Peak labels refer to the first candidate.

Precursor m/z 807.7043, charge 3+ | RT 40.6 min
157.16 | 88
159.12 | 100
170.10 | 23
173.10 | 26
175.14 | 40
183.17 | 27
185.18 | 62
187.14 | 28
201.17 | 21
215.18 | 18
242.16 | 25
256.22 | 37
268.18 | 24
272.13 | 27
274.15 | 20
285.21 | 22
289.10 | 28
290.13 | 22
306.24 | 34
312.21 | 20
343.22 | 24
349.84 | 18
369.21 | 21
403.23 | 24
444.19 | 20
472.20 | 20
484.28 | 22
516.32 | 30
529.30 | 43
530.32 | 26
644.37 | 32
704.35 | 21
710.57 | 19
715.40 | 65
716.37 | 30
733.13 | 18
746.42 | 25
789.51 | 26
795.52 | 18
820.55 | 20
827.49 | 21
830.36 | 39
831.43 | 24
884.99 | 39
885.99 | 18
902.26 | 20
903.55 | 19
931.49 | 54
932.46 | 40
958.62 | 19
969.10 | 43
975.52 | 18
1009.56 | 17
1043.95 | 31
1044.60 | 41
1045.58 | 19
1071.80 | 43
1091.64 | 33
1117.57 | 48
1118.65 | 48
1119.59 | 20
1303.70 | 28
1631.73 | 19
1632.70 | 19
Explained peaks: 175.14 = y1 +R, 272.13 = y2 +P, 343.22 = y3 +A, 472.20 = y4 +E, 529.30 = y5 +G, 715.40 = y6 +W, 830.36 = y7 +D, 931.49 = y8 +T, 1117.57 = y9 +W, 1631.73 = y13, 884.99 = y14 2+ +H, 969.10 = y16 2+ +PA, 746.42 = y19 3+ +ALD, 185.18 = b2 +AI, 256.22 = b3 +A, 369.21 = b4 +L, 484.28 = b5 +D, 789.51 = b8 +PAH, 1009.56 = b10 +GY, 1303.70 = b12 +MY, 157.16 = a2 or y1-H2O, 159.12 = immonium W, 716.37 = y6 M+1, 831.43 = y7 M+1, 932.46 = y8 M+1, 1632.70 = y13 M+1
Best hit: AIALDPAHGYMYWTDWGEAPR selected as M+1 - probable, 85%
Formula: C112H154N28O31S
Matched intensity: 52%
Neutral mass: 2420.091 Da (M+1 peak)
Order not fixed by the main ion series: A1-I2, P6-A7, G9-Y10, M11-Y12

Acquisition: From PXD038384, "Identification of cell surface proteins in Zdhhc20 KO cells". Taxon: Mus musculus. Proteolytic enzyme: trypsin. The peptide ions were fragmented by HCD; the mass spectrometer was Orbitrap Fusion Lumos. Fragment tolerance: 0.5 m/z.